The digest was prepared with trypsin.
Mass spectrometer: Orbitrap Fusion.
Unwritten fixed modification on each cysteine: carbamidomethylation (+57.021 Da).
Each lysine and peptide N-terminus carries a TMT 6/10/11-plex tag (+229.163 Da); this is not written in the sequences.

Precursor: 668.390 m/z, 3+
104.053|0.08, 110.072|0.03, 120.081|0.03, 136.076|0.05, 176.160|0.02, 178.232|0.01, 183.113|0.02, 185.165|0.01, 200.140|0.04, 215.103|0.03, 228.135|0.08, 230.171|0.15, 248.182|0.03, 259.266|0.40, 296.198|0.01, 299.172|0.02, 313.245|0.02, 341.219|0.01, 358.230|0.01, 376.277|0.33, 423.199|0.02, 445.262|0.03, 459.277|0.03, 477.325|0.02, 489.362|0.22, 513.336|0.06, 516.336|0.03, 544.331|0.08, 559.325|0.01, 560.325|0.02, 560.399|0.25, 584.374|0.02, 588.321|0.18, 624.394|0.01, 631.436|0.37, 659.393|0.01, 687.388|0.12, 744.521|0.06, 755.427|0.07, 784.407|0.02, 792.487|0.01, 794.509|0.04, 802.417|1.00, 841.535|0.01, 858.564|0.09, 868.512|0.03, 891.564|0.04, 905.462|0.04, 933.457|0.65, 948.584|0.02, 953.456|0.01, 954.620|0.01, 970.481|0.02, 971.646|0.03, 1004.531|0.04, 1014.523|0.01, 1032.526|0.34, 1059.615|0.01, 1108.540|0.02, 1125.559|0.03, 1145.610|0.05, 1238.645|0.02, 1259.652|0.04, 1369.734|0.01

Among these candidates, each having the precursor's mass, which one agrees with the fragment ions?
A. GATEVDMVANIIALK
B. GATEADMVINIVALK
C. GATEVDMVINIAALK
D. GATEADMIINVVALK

Best fit: C

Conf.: 99%
Explained peaks: {"Imm-M": 104.053, "int IN-CO": 200.140, "int VD": 215.103, "int IN": 228.135, "cleaved tag": 230.171, "int NIA": 299.172, "int INI": 341.219, "b2": 358.230, "y1": 376.277, "b3": 459.277, "y2": 489.362, "a4": 560.325, "y3": 560.399, "b4": 588.321, "y4": 631.436, "a5": 659.393, "b5": 687.388, "y5": 744.521, "b6-H2O": 784.407, "b6": 802.417, "y6-NH3": 841.535, "y6": 858.564, "a7": 905.462, "b7": 933.457, "y7-NH3": 954.620, "y7": 971.646, "a8": 1004.531, "b8-H2O": 1014.523, "b8": 1032.526, "b9": 1145.610, "b10": 1259.652}